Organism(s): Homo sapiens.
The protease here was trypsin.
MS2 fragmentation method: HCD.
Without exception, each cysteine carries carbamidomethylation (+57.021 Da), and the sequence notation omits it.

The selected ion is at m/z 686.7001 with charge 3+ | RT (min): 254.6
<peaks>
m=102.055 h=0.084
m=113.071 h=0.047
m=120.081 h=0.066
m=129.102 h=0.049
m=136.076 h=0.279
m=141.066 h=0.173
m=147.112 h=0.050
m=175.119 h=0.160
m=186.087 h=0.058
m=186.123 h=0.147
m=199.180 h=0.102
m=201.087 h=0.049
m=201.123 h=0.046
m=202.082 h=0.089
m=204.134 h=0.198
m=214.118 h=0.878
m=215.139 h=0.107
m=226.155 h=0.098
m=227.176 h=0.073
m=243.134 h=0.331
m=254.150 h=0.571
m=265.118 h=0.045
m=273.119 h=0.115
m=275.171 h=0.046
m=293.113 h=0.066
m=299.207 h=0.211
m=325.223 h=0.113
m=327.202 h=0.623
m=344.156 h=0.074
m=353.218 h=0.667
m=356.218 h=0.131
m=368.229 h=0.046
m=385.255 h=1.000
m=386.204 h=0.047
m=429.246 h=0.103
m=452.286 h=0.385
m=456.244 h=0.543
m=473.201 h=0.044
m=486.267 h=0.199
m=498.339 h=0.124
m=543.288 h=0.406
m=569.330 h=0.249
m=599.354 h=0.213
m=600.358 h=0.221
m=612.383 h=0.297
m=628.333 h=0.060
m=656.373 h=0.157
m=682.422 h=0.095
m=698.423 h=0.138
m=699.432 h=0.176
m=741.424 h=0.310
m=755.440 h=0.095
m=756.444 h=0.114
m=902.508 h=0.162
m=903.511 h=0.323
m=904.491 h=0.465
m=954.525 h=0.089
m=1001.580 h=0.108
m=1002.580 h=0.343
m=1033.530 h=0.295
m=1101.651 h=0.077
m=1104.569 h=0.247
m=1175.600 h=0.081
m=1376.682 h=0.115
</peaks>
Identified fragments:
  175.119 y1
  385.255 y3
  498.339 y4
  612.383 y5
  741.424 y6
  904.491 y7
  1033.530 y8
  1104.569 y9
  1175.600 y10
  1376.682 y12
  214.118 b2
  327.202 b3
  456.244 b4
  569.330 b5
  954.525 b9
  368.229 y3-NH3
  186.123 a2
  299.207 a3
  186.087 int. NA
  199.180 int. LI-CO
  201.087 int. AE
  201.123 int. IS
  202.082 int. SN
  215.139 int. IE-CO
  227.176 int. LI
  243.134 int. IE
  265.118 int. EY-CO
  273.119 int. SNA
  293.113 int. EY
  344.156 int. SNAA
  356.218 int. LIE
  386.204 int. ISNA
  102.055 imm(E)
  136.076 imm(Y)
Plausible peptides:
* (carb)-GLIEIISNAAEYENIPIR, probability 0.99
Modified residues: carbamylation on the N-terminus
Cleavages seen: 14 of 17
Precursor neutral mass: 2057.078 Da
Order taken from the database: G1-L2, S7-N8, P16-I17